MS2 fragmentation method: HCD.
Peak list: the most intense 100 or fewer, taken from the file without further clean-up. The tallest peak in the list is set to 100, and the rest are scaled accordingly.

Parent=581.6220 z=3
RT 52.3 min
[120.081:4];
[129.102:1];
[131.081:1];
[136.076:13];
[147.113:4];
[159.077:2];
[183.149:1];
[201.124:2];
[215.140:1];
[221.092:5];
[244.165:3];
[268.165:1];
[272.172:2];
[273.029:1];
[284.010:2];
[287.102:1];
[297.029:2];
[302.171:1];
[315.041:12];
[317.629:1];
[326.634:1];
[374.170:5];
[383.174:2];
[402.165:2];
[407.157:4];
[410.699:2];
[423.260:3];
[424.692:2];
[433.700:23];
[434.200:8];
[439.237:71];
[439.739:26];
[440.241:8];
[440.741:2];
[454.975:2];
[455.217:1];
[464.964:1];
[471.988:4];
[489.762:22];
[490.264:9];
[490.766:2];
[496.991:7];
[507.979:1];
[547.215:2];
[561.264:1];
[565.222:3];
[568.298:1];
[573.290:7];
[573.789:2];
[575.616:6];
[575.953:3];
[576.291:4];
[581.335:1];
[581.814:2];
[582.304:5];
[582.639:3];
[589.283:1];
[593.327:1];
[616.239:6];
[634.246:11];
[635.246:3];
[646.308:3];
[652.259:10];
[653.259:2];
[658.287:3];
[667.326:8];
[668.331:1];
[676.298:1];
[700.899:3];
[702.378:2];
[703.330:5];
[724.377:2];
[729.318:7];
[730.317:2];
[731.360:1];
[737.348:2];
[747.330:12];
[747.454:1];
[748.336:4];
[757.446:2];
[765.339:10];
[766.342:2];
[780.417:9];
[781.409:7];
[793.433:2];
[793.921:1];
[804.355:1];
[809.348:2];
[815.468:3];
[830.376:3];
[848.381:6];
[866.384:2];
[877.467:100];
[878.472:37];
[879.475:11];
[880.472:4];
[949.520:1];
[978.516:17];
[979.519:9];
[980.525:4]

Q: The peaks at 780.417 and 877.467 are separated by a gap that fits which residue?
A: The spacing comes out at 97.050. That corresponds to proline (P), residue mass 97.053.

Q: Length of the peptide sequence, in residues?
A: Number of residues: 16.

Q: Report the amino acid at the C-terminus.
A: Lysine, K.

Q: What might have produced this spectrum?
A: {"YGGESASITPLEDLYK": "near certain, 99%"}

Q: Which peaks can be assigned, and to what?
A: y1-H2O 129.102 | internal SA-CO 131.081 | Imm-Y 136.076 | y1 147.113 | internal SA 159.077 | internal SI 201.124 | internal IT 215.140 | b2 221.092 | internal SIT 302.171 | b4 407.157 | y3 423.260 | y7²⁺ 439.237 | y7²⁺ iso1 439.739 | y7²⁺ iso2 440.241 | y7²⁺ iso3 440.741 | internal PLED 455.217 | y8²⁺ 489.762 | y8²⁺ iso1 490.264 | y8²⁺ iso2 490.766 | b6-H2O 547.215 | b6 565.222 | internal PLEDL 568.298 | p-H2O³⁺ 575.616 | p-H2O³⁺ iso1 575.953 | p-H2O³⁺ iso2 576.291 | b7-H2O 634.246 | b7-H2O iso1 635.246 | b7 652.259 | b7 iso1 653.259 | y5 667.326 | y5 iso1 668.331 | y13-H2O²⁺ 724.377 | internal PLEDLY 731.360 | a8 737.348 | b8-H2O 747.330 | b8-H2O iso1 748.336 | b8 765.339 | b8 iso1 766.342 | y6 780.417 | b9-H2O 848.381 | b9 866.384 | y7 877.467 | y7 iso1 878.472 | y7 iso2 879.475 | y7 iso3 880.472 | y8 978.516 | y8 iso1 979.519 | y8 iso2 980.525

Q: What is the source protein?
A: Rab GDP dissociation inhibitor beta (GDI2, P50395), residues 39 to 54.

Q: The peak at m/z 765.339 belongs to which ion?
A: m/z 765.339 = b8; the first 8 residues (YGGESASI), charge 1+.

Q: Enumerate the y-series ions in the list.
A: y1, y3, y5, y6, y7 and y8.

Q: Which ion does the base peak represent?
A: At m/z 877.467: y7, corresponding to the last 7 residues (PLEDLYK), charge 1+.